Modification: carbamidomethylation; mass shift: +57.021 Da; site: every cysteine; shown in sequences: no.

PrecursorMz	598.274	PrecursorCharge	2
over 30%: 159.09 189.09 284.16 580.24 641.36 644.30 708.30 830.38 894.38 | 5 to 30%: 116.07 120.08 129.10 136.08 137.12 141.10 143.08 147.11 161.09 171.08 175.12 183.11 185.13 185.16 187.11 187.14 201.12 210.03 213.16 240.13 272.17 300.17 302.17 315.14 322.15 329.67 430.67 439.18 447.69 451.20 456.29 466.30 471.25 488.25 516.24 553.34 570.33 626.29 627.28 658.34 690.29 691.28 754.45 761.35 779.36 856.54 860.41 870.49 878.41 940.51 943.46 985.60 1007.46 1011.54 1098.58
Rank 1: STLWQEEM(ox)R (0.99)
Modified residues: oxidation on M8 | Chemical formula: C50H78N14O18S | Monoisotopic mass: 1194.5339 Da | Share of listed intensity explained: 63% | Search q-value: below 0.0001 | Protein: Myosin phosphatase Rho-interacting protein (MPRIP, Q6WCQ1) | Precursor neutral mass: 1194.533 Da
Peak labels: 894.38 y6; 708.30 y5; 830.38 y6-CH4SO; 284.16 b3-H2O; 644.30 y5-CH4SO; 159.09 imm(W); 580.24 y4; 189.09 b2; 1007.46 y7; 943.46 y7-CH4SO; 171.08 b2-H2O; 516.24 y4-CH4SO; 691.28 y5-NH3; 161.09 a2; 175.12 y1; 300.17 int(LW); 447.69 y6²⁺; 451.20 y3; 302.17 b3; 690.29 y5-H2O; 272.17 int(LW-CO); 488.25 b4; 322.15 y2; 439.18 y6-NH3²⁺; 315.14 int(WQ)

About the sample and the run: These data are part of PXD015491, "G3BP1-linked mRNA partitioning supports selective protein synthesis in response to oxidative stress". The sample is from Homo sapiens. Experimental condition: strain: PC-3; material: cells; extract: streptavidin pull-down of APEX-biotinylated proteins; silac mix: light empty-vector APEX control and heavy APEX-G3BP1. For digestion, trypsin was used. Instrument and fragmentation method: Orbitrap Fusion Lumos, HCD.